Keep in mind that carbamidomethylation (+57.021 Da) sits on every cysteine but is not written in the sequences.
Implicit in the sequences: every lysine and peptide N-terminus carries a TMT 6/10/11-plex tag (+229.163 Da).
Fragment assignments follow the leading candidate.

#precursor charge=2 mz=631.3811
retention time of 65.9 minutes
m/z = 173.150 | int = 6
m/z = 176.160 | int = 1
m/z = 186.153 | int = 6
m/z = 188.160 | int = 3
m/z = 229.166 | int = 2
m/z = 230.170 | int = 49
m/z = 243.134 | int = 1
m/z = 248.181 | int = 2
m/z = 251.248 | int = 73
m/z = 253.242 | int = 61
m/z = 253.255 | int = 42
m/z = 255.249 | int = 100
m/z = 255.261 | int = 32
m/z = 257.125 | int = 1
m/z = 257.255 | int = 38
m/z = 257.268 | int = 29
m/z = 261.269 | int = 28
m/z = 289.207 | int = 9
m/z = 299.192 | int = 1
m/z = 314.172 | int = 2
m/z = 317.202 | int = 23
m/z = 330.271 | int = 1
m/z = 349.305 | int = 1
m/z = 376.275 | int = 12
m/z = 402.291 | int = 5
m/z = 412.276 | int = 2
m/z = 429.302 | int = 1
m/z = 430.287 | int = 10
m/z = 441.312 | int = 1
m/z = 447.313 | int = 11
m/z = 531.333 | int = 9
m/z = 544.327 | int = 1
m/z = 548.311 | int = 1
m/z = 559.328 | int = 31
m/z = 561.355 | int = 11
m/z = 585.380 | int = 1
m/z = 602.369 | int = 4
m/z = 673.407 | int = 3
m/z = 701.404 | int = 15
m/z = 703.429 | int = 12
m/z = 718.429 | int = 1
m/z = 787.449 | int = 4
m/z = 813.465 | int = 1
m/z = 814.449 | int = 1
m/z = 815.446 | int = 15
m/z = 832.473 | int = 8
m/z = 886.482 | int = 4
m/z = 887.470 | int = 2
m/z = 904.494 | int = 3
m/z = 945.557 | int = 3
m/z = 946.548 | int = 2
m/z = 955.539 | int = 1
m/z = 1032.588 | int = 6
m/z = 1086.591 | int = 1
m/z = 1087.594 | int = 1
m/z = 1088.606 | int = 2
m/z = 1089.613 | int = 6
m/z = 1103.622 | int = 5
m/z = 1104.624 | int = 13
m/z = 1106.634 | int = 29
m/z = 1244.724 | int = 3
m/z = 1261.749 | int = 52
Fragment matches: y1 at 376.275, y2 at 447.313, y3 at 561.355, y5 at 703.429, y6 at 832.473, y7 at 945.557, b1 at 317.202, b2 at 430.287, b3 at 559.328, b5 at 701.404, b6 at 815.446, b7 at 886.482, y2-H2O at 429.302, y3-NH3 at 544.327, b2-H2O at 412.276, a1 at 289.207, a2 at 402.291, a3 at 531.333, a5 at 673.407, a6 at 787.449, precursor at 1261.749, internal-AAN at 257.125, internal-LEA at 314.172, whole tag at 230.170
Top candidate: SLEAANAK
P(correct): 99%
Next best: none
Precursor mass error: +2.6 ppm; Bonds covered: 6 of 7; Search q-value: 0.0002; Order not fixed by the main ion series: none

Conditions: The sample was obtained from Cyprinodon variegatus. The sample was digested using trypsin. MS used: LTQ Orbitrap Elite.